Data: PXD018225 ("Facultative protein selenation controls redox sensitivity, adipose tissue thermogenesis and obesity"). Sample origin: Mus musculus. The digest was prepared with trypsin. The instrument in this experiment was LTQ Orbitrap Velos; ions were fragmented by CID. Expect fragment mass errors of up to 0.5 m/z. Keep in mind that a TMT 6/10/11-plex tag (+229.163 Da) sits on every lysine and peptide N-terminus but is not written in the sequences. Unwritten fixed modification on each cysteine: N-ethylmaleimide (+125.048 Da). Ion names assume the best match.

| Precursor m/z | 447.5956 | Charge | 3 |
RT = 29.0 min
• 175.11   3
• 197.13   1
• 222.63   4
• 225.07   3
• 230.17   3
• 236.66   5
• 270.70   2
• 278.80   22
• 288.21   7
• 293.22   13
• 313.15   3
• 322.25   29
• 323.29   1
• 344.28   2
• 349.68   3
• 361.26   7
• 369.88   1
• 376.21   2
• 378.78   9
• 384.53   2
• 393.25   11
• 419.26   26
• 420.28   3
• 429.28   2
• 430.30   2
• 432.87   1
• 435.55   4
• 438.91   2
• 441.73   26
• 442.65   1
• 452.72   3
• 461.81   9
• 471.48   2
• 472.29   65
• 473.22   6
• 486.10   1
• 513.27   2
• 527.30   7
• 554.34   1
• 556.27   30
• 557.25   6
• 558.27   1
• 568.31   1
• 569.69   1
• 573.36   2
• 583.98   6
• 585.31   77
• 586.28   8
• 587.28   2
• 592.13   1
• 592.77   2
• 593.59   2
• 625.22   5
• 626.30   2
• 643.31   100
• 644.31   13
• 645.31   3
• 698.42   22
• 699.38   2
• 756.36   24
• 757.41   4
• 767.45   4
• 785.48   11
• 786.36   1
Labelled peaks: 175.11 is y1 +R; 288.21 is y2 +L; 419.26 is y3 +M; 556.27 is y4 +H; 278.80 is y4++; 643.31 is y5 +S; 322.25 is y5++; 756.36 is y6 +I; 378.78 is y6++; 344.28 is b1 +N; 472.29 is b2 +Q; 585.31 is b3 +L; 293.22 is b3++; 698.42 is b4 +I; 349.68 is b4++; 785.48 is b5 +S; 393.25 is b5++; 461.81 is b6++ +H; 527.30 is b7++ +M; 583.98 is b8++ +L; 767.45 is b5-H2O; 441.73 is prec-H2O+++; 420.28 is y3 M+1; 473.22 is b2 M+1; 586.28 is b3 M+1; 644.31 is y5 M+1; 699.38 is b4 M+1; 757.41 is y6 M+1; 786.36 is b5 M+1
Proposed peptide: NQLISHMLR 99%
Modifications: only the fixed ones
Elemental formula: C55[13C]4H102N17[15N]O15S
Monoisotopic mass: 1339.7597 Da
Cleavages seen: 8 of 8
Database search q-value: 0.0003
From protein: Palmitoyltransferase ZDHHC13 (Zdhhc13, Q9CWU2)
Location: 262-270
Residues the ladder does not order: none